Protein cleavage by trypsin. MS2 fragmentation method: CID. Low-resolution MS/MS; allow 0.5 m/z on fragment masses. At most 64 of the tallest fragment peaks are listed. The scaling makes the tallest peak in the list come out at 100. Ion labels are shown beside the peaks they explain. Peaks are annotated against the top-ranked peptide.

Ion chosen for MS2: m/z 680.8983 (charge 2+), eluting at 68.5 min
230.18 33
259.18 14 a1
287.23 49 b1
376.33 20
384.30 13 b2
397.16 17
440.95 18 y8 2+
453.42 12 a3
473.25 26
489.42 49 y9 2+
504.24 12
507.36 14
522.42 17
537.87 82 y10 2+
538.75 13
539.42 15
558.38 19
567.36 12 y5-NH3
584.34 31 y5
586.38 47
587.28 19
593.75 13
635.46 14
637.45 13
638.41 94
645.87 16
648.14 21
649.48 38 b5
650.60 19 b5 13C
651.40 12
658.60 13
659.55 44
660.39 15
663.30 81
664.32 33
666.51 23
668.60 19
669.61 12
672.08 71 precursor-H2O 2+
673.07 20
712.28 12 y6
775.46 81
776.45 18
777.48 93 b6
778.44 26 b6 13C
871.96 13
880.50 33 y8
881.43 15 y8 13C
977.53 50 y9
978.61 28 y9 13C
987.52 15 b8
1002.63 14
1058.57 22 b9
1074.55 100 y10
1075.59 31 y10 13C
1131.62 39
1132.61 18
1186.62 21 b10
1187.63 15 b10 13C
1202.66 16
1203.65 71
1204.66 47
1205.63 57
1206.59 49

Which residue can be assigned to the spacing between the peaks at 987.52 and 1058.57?
Observed difference: 71.05. Matching residue: alanine (A). Residue mass: 71.04.

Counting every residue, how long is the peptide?
It contains 11 residues.

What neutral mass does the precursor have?
Using (m/z − 1.00728) × 2, the mass is 1359.782 Da.

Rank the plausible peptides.
[TMT6plex]-GPPPAQPLAQR
Certainty: 99%